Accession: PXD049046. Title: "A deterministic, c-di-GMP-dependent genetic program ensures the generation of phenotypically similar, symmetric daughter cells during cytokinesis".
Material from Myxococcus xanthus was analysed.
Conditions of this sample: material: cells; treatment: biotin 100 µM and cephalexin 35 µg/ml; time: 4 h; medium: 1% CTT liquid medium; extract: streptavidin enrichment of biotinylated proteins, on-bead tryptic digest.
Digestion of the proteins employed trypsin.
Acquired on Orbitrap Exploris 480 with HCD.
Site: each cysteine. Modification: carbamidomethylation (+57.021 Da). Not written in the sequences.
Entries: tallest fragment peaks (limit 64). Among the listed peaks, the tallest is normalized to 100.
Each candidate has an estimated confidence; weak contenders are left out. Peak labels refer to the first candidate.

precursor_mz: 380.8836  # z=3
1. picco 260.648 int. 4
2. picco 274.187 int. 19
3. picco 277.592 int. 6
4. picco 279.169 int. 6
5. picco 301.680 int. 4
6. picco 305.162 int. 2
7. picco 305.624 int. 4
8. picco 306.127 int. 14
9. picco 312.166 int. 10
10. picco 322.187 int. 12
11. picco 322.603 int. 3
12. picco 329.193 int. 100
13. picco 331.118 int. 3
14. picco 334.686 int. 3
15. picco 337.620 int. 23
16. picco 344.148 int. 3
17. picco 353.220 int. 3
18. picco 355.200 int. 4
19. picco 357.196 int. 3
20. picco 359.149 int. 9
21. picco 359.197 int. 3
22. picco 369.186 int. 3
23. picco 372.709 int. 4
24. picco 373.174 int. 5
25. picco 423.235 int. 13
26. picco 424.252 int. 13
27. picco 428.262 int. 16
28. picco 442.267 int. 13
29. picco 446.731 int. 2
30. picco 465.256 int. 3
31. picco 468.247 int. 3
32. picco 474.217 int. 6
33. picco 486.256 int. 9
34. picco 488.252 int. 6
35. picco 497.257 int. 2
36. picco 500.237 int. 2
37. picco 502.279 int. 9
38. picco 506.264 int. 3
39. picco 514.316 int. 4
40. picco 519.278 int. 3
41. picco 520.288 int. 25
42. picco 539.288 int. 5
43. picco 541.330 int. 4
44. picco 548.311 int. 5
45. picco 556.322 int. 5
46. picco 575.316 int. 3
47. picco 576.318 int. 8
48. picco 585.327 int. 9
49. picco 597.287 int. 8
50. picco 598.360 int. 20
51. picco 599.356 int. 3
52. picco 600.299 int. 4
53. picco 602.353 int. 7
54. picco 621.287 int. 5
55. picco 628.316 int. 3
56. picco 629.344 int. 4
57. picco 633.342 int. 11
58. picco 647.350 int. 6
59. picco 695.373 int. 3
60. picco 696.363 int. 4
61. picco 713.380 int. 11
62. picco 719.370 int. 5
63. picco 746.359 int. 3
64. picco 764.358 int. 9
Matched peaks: {"y3-NH3+": 312.166, "y3+": 329.193, "int. EDV": 344.148, "b3-H2O+": 353.220, "b6++": 357.196, "int. KED": 373.174, "y4+": 428.262, "b4-H2O+": 468.247, "b4+": 486.256, "y5-NH3+": 539.288, "y5+": 556.322, "b5+": 585.327, "b6-H2O+": 695.373, "b6-NH3+": 696.363, "b6+": 713.380}
Suggested sequence: LKEDVQVPGR
Confidence: probable, 90%
Modifications: none; Formula: C49H85N15O16; Monoisotopic mass: 1139.6299 Da; Intensity explained: 36%; Protein: Immunity MXAN-0049 protein domain-containing protein (MXAN_0847, Q1DE14); Location: 11-20; Species: Myxococcus xanthus; Measured neutral mass: 1139.629 Da; Residues the ladder does not order: L1-D4, P8-R10
Probable second peptide in the scan: FTKEDPTFR, 3+, precursor 380.86. Ions: y2+ 322.187, y3+ 423.235, b4+ 506.264, y4+ 520.288, b5+ 621.287, y6+ 764.358